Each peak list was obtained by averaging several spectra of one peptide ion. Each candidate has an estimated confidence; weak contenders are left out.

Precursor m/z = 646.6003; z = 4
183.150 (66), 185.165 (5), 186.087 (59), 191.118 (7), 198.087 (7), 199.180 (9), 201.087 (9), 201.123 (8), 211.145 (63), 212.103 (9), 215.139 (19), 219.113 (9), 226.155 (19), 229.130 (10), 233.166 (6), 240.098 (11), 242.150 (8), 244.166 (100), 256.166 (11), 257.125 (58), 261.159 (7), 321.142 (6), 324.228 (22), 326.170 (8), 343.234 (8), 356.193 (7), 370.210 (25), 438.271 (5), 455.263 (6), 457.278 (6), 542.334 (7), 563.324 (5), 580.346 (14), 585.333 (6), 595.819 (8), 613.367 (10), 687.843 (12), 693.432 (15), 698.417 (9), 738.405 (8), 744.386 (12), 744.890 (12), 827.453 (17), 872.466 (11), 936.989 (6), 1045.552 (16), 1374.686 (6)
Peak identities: 183.15 is internal LP-CO, 186.09 is b2, 191.12 is internal FA-CO, 201.09 is internal AE, 211.15 is internal LP, 212.10 is internal PN, 219.11 is internal FA, 226.16 is y2-H2O, 229.13 is a3, 233.17 is internal LF-CO, 240.10 is b3-NH3, 242.15 is internal IQ, 244.17 is y2, 256.17 is internal AAL, 257.13 is b3, 261.16 is internal LF, 326.17 is internal EPV, 343.23 is y3, 356.19 is internal IQN, 370.21 is b4, 438.27 is internal LPNL, 455.26 is internal IQNV, 457.28 is y4, 585.33 is y5, 687.84 is y12²⁺, 698.42 is y6, 744.39 is y13²⁺, 744.89 is y13²⁺+i, 827.45 is y15-H2O²⁺, 936.99 is y17-NH3²⁺, 1045.55 is y9, 1374.69 is y12
Assignment: NAALPNLFAALLAEEPVEIQNVPK with a sodium ion in place of a proton (+21.982 Da); the site is not settled
Chance of being right: 0.90

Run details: The sample under study is from Escherichia coli. Precursor fragmentation: HCD.